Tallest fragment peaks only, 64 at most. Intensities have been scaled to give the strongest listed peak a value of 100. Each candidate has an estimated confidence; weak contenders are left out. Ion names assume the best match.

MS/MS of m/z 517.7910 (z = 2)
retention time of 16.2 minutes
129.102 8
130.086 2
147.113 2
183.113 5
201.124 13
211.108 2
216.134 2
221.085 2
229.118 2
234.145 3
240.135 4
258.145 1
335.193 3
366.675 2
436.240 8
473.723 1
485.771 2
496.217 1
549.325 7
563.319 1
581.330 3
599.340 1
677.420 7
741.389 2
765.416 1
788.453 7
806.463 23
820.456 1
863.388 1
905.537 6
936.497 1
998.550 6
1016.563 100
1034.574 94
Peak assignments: prec = 1034.574, y7 = 806.463, a2 = 201.124, y1-H2O = 129.102, y4 = 436.240, y5 = 549.325, y7-H2O = 788.453, y6 = 677.420, y8 = 905.537, y2 = 234.145, b5-H2O = 581.330, y3 = 335.193, y1-NH3 = 130.086, y2-H2O = 216.134, y1 = 147.113, b2-H2O = 211.108, b2 = 229.118, b5 = 599.340
Candidate: EVEKITTSK
ID confidence: firm
Alternatives: none
Calculated mass: 1033.5655 Da
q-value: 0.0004
Protein's organism: Homo sapiens
Observed mass: 1033.567 Da
Order taken from the database: none

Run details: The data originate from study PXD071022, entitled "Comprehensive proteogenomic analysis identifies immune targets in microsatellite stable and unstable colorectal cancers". Sample species: Homo sapiens. Recorded for this sample: material: primary tumor tissue (colon); clinical group: colorectal adenocarcinoma; extract: HLA class I peptides (W6/32 immunoprecipitation). The workflow contained no protease digestion step. Measurements were performed with Orbitrap Ascend as the instrument.